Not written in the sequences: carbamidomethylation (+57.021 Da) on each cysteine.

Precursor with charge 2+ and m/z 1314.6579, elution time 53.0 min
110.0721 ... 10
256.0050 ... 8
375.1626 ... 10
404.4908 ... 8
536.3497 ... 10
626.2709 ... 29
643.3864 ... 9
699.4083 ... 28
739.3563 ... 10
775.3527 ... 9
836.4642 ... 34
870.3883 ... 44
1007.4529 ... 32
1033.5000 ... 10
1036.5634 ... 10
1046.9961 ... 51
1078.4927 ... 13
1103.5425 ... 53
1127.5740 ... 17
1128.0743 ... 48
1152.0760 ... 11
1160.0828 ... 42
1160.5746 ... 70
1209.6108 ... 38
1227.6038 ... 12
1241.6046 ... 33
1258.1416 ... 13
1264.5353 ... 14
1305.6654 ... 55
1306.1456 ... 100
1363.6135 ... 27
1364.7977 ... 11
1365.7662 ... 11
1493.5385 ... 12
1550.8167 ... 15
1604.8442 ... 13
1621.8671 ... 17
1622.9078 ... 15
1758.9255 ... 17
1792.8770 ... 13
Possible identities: {"NPYHNLMHAADVTQTVHYLLYK": "99%"}
Mods: none
Molecular formula: C120H178N32O33S
Calculated mass: 2627.2955 Da
Precursor error: +2.2 ppm
Backbone bonds with an ion: 15 of 21
From protein: Dual specificity calcium/calmodulin-dependent 3',5'-cyclic nucleotide phosphodiesterase 1C (PDE1C, Q14123)
Residues: 225-246
Protein's organism: Homo sapiens
Order taken from the database: N1-Y3, H4-N5, A10-D11, T13-Q14, T15-V16
Fragment assignments:
p-NH3++	1306.1456
b20++ M+1	1160.5746
p-H2O++	1305.6654
b19++	1103.5425
b18++	1046.9961
b7	870.3883
b20++	1160.0828
y6	836.4642
b21++	1241.6046
b8	1007.4529
b5	626.2709
y5	699.4083
b12	1363.6135
y15	1758.9255
y19++	1127.5740
y14	1621.8671
y13	1550.8167
b11	1264.5353
b16	1792.8770
b9	1078.4927
y14-NH3	1604.8442
imm H	110.0721
y4	536.3497
y8	1036.5634
b3	375.1626
b6	739.3563

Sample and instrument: The specimen is from Homo sapiens. Proteins were subjected to digestion with trypsin. The fragments were produced by HCD.